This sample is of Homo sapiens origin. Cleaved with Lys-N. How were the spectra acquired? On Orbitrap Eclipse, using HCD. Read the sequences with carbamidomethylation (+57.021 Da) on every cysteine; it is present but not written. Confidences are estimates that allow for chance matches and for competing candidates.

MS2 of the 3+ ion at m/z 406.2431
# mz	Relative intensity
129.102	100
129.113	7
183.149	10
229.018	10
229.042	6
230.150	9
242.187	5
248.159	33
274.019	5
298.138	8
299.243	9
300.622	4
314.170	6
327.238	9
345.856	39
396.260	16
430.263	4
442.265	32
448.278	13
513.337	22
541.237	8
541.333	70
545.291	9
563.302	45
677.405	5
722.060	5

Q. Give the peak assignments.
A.
248.16  y2 +KT
448.28  y4 +SI
563.30  y5 +D
327.24  b3 +KVV
442.27  b4 +D
541.33  b5 +V
230.15  y2-18
430.26  y4-18
545.29  y5-18
299.24  a3
513.34  a5
242.19  internal IK
314.17  internal VVD

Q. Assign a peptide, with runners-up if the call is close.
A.
  KVVDVLDSIKT (0.99)

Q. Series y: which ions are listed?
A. y2, y4 and y5.

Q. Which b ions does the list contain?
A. b3, b4 and b5.

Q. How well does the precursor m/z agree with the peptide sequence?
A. Theoretical m/z = 406.2431, thus error = 0.0 ppm.